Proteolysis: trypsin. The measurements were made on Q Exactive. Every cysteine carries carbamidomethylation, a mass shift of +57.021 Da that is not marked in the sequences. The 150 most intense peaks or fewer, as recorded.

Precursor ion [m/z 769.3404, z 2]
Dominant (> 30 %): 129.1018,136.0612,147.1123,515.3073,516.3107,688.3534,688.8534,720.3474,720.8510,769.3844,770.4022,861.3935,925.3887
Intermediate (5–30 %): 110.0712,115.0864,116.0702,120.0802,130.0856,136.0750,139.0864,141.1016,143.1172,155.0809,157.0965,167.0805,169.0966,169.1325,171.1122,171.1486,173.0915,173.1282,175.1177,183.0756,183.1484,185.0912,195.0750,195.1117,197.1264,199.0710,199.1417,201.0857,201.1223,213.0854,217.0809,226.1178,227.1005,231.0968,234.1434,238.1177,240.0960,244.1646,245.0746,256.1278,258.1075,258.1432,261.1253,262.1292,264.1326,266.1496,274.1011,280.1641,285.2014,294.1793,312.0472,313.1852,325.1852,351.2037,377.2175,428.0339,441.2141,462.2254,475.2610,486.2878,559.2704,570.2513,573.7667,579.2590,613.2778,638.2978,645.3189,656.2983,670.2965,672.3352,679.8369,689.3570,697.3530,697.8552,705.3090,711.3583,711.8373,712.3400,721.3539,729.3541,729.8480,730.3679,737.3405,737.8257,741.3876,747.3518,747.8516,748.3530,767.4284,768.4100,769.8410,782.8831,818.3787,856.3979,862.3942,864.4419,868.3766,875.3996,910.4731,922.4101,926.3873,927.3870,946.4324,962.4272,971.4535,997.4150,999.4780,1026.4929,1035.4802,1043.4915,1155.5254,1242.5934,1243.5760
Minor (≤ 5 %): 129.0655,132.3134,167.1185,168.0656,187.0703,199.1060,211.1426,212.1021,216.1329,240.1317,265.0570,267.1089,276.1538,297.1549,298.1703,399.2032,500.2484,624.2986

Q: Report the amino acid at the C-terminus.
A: K (lysine).

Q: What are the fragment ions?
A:
515.3073  b4-H3PO4
129.1018  y1-H2O
720.3474  precursor-H3PO4^2+
720.8510  precursor-H3PO4^2+ isotope
147.1123  y1
925.3887  y7
516.3107  b4-H3PO4 isotope
861.3935  y7-CH4SO
120.0802  imm F
737.3405  precursor-CH4SO^2+
721.3539  precursor-H3PO4^2+ 2nd isotope
926.3873  y7 isotope
294.1793  y2
130.0856  y1-NH3
999.4780  b8-H3PO4
862.3942  y7-CH4SO isotope
613.2778  b4
285.2014  b2
656.2983  y10-H3PO4^2+
441.2141  y3
741.3876  b6-H3PO4
573.7667  b9-H3PO4^2+
377.2175  y3-CH4SO
927.3870  y7 2nd isotope
570.2513  y4
500.2484  b8-H3PO4^2+

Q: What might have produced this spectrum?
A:
1. KRFT(+79.97)PEEEM(+15.99)FK (0.99)

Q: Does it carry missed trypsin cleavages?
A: After K1 and R2; 2 in total.

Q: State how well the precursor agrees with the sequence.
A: The m/z calculates to 769.3415, so the error is -1.4 ppm.

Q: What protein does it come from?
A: Ankyrin 2 (ANK2, F7H4E8, Macaca mulatta), residues 2576 to 2586; number of other genes with the same peptide: 3.

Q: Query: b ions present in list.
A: b2 and b4.